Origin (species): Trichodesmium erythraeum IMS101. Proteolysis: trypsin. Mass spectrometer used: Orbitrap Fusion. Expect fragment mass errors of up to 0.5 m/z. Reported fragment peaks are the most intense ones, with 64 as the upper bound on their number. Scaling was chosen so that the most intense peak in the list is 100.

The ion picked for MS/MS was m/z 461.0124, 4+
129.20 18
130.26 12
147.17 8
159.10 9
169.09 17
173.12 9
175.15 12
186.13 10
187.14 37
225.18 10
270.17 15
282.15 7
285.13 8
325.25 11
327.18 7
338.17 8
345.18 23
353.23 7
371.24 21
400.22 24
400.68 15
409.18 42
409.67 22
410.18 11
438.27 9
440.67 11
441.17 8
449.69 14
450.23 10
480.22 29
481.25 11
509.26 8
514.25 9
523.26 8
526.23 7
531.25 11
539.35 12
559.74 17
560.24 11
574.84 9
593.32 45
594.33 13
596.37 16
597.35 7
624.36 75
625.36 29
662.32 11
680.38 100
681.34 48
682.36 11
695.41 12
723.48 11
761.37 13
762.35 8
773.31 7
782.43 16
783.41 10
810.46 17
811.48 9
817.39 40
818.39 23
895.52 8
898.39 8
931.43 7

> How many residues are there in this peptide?
17 amino acid residues.

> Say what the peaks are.
175.15,y1 +R
409.18,y3 +FS
480.22,y4 +A
593.32,y5 +I
680.38,y6 +S
817.39,y7 +H
509.26,y9++ +SL
559.74,y10++ +T
371.24,b3 +TIR
186.13,b3++
624.36,b6 +PVG
723.48,b7 +V
662.32,y6-H2O
353.23,b3-H2O
450.23,b4-H2O
187.14,a2
539.35,a5
596.37,a6
695.41,a7
481.25,y4 13C
594.33,y5 13C
625.36,b6 13C
818.39,y7 13C

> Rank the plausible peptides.
TIRPVGVTSLHSIAFSR (confidence 90%)

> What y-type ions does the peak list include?
y1, y3, y4, y5, y6, y7, y9 and y10.